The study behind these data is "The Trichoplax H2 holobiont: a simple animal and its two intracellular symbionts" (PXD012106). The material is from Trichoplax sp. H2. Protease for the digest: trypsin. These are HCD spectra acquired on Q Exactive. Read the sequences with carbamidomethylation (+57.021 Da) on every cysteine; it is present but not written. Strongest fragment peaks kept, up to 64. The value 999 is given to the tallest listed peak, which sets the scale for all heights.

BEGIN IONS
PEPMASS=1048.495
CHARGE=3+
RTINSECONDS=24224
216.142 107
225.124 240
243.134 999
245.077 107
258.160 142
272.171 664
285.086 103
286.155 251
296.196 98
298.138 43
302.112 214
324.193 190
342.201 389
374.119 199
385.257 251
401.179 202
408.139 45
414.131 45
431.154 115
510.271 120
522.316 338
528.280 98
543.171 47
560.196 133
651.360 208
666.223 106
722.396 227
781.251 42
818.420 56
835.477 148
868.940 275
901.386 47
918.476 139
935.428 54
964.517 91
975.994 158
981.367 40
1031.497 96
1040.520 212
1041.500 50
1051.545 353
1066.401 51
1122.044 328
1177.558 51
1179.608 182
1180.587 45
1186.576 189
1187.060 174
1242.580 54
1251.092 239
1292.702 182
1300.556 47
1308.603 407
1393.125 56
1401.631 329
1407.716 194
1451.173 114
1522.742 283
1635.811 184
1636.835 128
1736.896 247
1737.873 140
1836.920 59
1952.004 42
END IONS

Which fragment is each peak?
225.124 = b2-H2O | 243.134 = b2 | 245.077 = DE internal | 258.160 = VW-CO internal | 272.171 = y2 | 286.155 = VW internal | 302.112 = WD internal | 324.193 = b3-H2O | 342.201 = b3 | 374.119 = DEE internal | 385.257 = y3 | 401.179 = VWD internal | 408.139 = YED internal | 431.154 = WDE internal | 510.271 = b4-H2O | 522.316 = y4 | 528.280 = b4 | 560.196 = WDEE internal | 651.360 = y5 | 722.396 = y6 | 818.420 = y14^2 | 835.477 = y7 | 868.940 = y15^2 | 901.386 = b7 | 918.476 = y16^2 | 964.517 = y8 | 975.994 = y17^2 | 1031.497 = y18-H2O^2 | 1040.520 = y18^2 | 1051.545 = y9 | 1122.044 = y19^2 | 1177.558 = y20-H2O^2 | 1179.608 = y10 | 1186.576 = y20^2 | 1242.580 = y21-NH3^2 | 1251.092 = y21^2 | 1292.702 = y11 | 1308.603 = y22^2 | 1393.125 = y23-NH3^2 | 1401.631 = y23^2 | 1407.716 = y12 | 1451.173 = y24^2 | 1522.742 = y13 | 1635.811 = y14 | 1736.896 = y15

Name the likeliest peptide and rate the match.
EIVWDEEYEDVTLDDLQSELAEHLPR (confidence 0.99)

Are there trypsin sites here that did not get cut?
No missed sites.

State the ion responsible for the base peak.
The ion at m/z 243.134 is b2, corresponding to the first 2 residues (EI), charge 1+.

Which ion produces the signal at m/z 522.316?
The signal at m/z 522.316 corresponds to y4, namely the last 4 residues (HLPR), charge 1+.

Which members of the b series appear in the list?
b2, b3, b4 and b7.